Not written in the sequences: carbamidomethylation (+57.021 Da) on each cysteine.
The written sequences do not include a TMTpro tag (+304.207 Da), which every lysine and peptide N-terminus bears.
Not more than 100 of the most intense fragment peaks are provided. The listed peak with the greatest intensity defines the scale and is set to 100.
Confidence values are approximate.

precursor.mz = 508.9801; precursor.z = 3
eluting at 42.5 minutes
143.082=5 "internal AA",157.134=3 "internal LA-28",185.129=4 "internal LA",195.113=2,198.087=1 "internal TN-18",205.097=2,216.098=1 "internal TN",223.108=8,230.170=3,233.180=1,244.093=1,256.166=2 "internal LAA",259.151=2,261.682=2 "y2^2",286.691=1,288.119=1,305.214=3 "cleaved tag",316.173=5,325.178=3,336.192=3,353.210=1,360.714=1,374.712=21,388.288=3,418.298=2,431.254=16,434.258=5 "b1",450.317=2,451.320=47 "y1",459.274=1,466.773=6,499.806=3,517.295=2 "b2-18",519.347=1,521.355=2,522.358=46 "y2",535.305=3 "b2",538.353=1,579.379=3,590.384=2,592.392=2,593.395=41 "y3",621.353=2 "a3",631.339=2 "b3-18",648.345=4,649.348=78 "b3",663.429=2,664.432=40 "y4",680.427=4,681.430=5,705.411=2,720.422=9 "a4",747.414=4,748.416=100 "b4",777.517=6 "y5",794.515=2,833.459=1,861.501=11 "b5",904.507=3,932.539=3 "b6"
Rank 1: ETNVLAAAK [almost certain]
Modifications: only the fixed ones | Calculated monoisotopic mass: 1523.9168 Da | Mass error: +1.1 ppm | Share of listed intensity explained: 77% | Backbone bonds with an ion: 8 of 8 | Source protein: STE20-like serine/threonine-protein kinase (Slk, O54988) | Residues: 55-63 | Species: Mus musculus | Precursor neutral mass: 1523.918 Da

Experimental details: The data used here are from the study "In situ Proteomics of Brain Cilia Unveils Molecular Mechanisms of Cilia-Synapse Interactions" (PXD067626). The sample was taken from Mus musculus. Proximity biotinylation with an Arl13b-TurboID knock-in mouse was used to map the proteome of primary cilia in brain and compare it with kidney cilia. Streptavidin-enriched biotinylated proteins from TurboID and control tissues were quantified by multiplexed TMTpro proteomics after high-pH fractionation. Sample conditions: extract: streptavidin-enriched biotinylated proteins; fraction: fraction 6. Proteolysis was carried out with trypsin. Fragmentation type: HCD.